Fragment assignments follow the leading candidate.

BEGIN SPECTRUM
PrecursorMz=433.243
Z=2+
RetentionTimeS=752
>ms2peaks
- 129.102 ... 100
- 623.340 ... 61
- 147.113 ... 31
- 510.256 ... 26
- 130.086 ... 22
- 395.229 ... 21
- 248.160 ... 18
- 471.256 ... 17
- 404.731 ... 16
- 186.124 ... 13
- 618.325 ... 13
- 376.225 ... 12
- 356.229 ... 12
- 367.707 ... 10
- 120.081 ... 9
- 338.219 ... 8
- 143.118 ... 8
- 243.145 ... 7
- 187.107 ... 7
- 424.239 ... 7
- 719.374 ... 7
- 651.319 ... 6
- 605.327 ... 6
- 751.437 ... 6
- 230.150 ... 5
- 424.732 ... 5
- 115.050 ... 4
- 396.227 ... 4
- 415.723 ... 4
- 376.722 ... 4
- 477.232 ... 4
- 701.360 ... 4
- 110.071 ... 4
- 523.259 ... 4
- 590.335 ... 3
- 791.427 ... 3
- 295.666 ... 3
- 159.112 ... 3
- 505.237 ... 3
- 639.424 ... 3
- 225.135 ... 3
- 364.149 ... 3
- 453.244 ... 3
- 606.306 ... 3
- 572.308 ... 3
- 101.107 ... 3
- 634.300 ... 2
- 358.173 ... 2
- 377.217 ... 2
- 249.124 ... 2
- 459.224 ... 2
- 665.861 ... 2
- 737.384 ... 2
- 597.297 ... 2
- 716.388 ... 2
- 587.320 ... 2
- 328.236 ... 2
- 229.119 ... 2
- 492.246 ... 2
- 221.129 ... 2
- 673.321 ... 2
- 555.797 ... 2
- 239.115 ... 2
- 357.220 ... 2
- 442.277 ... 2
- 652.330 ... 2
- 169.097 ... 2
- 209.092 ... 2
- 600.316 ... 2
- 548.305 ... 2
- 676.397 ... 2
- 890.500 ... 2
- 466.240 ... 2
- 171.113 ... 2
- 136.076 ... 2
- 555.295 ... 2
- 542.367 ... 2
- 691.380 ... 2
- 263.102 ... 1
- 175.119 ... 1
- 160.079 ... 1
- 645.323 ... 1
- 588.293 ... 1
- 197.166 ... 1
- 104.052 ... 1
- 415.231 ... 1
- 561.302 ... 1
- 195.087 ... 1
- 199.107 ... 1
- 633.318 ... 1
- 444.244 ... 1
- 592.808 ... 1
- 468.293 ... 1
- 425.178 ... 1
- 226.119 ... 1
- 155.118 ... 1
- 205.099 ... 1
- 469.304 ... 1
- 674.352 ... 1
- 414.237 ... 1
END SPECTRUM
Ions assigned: y1 +K at 147.113 | y2 +T at 248.160 | y3 +F at 395.229 | y4 +D at 510.256 | y5 +L at 623.340 | y6 +K at 751.437 | y6^2 at 376.225 | y7^2 +G at 404.731 | b2 +GG at 115.050 | b3 +K at 243.145 | b4 +L at 356.229 | b5 +D at 471.256 | b6 +F at 618.325 | b7 +T at 719.374 | y1-H2O at 129.102 | y1-NH3 at 130.086 | y2-H2O at 230.150 | y3-H2O at 377.217 | y4-H2O at 492.246 | y5-H2O at 605.327 | y6-NH3^2 at 367.707 | y7-NH3 at 791.427 | b3-H2O at 225.135 | b3-NH3 at 226.119 | b4-H2O at 338.219 | b5-H2O at 453.244 | b6-H2O at 600.316 | b7-H2O at 701.360 | a4 at 328.236 | a7 at 691.380 | prec-H2O^2 at 424.239 | prec-NH3^2 at 424.732 | int. GK at 186.124 | int. FT-CO at 221.129 | int. LD at 229.119 | int. FT at 249.124 | int. DF at 263.102 | int. DFT at 364.149 | int. GKLD at 414.237 | int. LDFT at 477.232 | imm(K) at 101.107 | imm(F) at 120.081
Peptide: GGKLDFTK
Estimated confidence: very high, 99%
Alternative assignments: -
Modified residues: none
Elemental formula: C39H64N10O12
Intensity explained: 79%
Cleavages seen: 7 of 7
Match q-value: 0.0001
Order not fixed by the main ion series: none

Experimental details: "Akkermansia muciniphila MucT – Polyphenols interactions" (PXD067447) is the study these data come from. This sample is of Akkermansia muciniphila ATCC BAA-835 origin. Experimental condition: strain: MucT (ATCC BAA-835); material: cells; medium: basal medium; treatment: vehicle control; time: 12 h. Digestion protease: trypsin. The instrument in this experiment was Orbitrap Exploris 480; ions were fragmented by HCD.